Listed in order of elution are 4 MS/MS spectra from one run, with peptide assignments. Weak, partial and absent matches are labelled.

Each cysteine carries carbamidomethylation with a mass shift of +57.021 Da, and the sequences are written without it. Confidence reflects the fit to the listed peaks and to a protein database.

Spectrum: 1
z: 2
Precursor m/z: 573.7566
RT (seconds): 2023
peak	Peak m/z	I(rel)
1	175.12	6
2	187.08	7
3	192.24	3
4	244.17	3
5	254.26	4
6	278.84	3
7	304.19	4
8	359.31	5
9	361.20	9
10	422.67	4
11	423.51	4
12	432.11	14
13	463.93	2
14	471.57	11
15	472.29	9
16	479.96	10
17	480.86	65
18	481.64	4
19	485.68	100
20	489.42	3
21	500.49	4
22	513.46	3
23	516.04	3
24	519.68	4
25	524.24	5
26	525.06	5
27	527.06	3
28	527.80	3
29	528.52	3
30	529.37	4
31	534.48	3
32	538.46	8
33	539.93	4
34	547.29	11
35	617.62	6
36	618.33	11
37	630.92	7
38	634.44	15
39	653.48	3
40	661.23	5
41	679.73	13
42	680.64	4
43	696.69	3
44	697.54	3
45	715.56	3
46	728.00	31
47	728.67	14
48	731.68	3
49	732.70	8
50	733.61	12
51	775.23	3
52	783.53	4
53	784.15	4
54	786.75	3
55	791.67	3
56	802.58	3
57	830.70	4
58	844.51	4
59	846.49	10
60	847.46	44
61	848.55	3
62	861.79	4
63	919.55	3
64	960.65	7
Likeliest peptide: GELNN(deam)EQGER - more likely than not, 70% or GELN(deam)NEQGER - less likely, 25%
Ions assigned, taking the likeliest candidate:
480.86,y(8)++
847.46,y(7)
618.33,y(5)
361.20,y(3)
472.29,y(4)-NH3
187.08,b(2)
175.12,y(1)
304.19,y(2)
529.37,b(5)
489.42,y(4)
848.55,y(7) isotope

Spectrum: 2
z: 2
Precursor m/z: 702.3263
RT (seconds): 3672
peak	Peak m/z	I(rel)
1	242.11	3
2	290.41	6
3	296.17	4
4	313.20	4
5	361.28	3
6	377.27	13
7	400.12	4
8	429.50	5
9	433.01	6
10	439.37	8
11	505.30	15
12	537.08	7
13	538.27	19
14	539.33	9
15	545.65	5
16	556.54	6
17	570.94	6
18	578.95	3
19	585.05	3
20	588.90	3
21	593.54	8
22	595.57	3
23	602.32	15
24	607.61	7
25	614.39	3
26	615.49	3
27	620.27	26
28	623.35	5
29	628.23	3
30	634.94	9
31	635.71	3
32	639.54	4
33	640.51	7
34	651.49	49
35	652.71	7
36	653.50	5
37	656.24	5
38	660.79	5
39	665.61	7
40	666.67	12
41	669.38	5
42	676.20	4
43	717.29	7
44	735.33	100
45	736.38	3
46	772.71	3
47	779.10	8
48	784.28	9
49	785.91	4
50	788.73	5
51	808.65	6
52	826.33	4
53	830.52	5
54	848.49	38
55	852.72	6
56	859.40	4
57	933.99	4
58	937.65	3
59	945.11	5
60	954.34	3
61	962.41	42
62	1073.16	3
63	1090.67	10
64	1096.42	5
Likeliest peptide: EALQNIN(deam)DQSDR - almost certain, 99%
Ions assigned:
735.33,y(6)
651.49,b(6)-H2O
962.41,y(8)
848.49,y(7)
620.27,y(5)
538.27,b(5)-H2O
505.30,y(4)
602.32,y(5)-H2O or y(10)++
377.27,y(3)
1090.67,y(9)
784.28,b(7)
717.29,y(6)-H2O
669.38,b(6)
296.17,b(3)-H2O
736.38,y(6) isotope

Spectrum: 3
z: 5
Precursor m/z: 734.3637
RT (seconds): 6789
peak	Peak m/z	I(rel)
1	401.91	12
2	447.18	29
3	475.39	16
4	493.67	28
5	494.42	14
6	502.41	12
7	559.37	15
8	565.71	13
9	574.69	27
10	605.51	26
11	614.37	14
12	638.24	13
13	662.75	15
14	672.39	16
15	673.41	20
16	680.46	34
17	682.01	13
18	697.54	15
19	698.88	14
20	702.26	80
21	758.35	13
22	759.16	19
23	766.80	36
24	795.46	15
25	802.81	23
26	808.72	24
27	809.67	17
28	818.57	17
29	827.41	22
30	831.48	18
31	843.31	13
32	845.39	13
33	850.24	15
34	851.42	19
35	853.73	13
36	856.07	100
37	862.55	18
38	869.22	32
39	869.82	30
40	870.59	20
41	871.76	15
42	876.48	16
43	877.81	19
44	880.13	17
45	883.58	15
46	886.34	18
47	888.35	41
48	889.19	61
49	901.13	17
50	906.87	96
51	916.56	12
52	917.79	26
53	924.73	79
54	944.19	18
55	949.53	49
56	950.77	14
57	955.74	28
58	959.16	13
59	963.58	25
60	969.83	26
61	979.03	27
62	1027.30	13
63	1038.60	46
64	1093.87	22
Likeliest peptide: NRDVEMGNSVIEENEMKKPYQLISQESEIEK selected as M+1 - more likely than not, 75% or NRDVEMGN(deam)SVIEENEMKKPYQLISQESEIEK - less likely, 5% or N(deam)RDVEMGNSVIEENEMKKPYQLISQESEIEK - less likely, 5% or NRDVEMGNSVIEEN(deam)EMKKPYQLISQESEIEK - less likely, 5%
Ions assigned, taking the likeliest candidate:
856.07,y(21)+++
702.26,b(18)+++
924.73,b(16)++
889.19,y(22)+++
949.53,y(8)
869.22,b(22)+++
605.51,y(5)
862.55,y(7)
614.37,b(5)
916.56,b(8)
502.41,b(9)++
401.91,b(7)++

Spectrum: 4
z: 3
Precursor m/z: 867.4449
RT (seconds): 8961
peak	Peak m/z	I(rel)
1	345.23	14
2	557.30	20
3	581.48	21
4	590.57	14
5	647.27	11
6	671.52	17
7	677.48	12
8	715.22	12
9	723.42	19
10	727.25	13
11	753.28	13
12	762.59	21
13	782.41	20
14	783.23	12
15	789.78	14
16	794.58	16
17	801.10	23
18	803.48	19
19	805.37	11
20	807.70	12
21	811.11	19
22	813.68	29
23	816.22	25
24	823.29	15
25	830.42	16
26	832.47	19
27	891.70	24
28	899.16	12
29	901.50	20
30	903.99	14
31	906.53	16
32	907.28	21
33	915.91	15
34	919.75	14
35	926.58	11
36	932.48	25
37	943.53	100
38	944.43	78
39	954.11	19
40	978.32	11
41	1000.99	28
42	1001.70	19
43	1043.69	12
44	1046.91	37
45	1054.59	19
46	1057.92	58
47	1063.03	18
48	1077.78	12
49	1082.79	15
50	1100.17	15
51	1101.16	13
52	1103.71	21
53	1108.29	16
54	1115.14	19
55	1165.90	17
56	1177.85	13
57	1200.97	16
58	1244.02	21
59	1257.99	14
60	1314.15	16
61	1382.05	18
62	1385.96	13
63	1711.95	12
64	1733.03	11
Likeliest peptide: GTSTETIPNTNPSGGSVVADLN(deam)GLAVK - about even, 60%
Ions assigned:
943.53,b(20)++
1057.92,b(22)++
813.68,y(8)-NH3
801.10,b(17)++
1244.02,y(13)
901.50,b(9) or y(9)
830.42,y(8)
1082.79,y(11)-NH3

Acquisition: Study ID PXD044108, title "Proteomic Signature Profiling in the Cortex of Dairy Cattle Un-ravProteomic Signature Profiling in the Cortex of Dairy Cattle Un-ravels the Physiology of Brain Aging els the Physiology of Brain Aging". Sample species: Bos taurus. Experimental condition: material: brain cortex; health: healthy; treatment: aged (16-24 years). Digestion: trypsin. The measurements used LTQ Orbitrap as the mass spectrometer and CID for fragmentation. Fragment m/z values are accurate only to about 0.5.